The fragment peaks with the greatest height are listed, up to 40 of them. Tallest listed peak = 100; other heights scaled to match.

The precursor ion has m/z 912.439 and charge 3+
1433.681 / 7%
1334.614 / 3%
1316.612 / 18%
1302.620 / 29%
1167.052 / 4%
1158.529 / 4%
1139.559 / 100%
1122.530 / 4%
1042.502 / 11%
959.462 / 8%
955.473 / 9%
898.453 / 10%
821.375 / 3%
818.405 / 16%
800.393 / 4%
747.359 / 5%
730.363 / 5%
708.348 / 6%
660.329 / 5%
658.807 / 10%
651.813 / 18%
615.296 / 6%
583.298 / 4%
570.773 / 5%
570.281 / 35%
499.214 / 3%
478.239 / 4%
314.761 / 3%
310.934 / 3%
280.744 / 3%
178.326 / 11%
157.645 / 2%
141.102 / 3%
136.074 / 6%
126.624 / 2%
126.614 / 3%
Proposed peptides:
1. APSFGSISAPSSSASVYPSGPAFEAHAR - 90%
Bond coverage: 12 of 27
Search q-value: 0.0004
Observed mass: 2734.295 Da
Residues whose order the peaks leave open: A1-F4, G5-I7, P10-S15, P21-A22, E24-R28
Ion assignments:
1433.681 / 7% [b16]
1334.614 / 3% [b15]
1316.612 / 18% [b15-H2O]
1302.620 / 29% [y12]
1167.052 / 4% [y24^2]
1158.529 / 4% [b13-H2O]
1139.559 / 100% [y11]
1122.530 / 4% [y11-NH3]
1042.502 / 11% [y10]
959.462 / 8% [y19^2]
955.473 / 9% [y9]
898.453 / 10% [y8]
821.375 / 3% [none]
818.405 / 16% [b9]
800.393 / 4% [b9-H2O]
747.359 / 5% [b8]
730.363 / 5% [y6]
708.348 / 6% [none]
660.329 / 5% [b7]
658.807 / 10% [none]
651.813 / 18% [y12^2]
615.296 / 6% [none]
583.298 / 4% [y5]
570.773 / 5% [none]
570.281 / 35% [y11^2]
499.214 / 3% [none]
478.239 / 4% [y9^2]
314.761 / 3% [none]
310.934 / 3% [none]
280.744 / 3% [none]
178.326 / 11% [none]
157.645 / 2% [none]
141.102 / 3% [a2]
136.074 / 6% [imm Y]
126.624 / 2% [none]
126.614 / 3% [none]

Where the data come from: Species in the dataset: Yarrowia lipolytica and Rhodotorula toruloides. The sample: strain: IFO0880; material: cells; method: label-free data-dependent acquisition, Orbitrap Fusion Lumos. Proteolysis: trypsin. The data were collected using HCD fragmentation.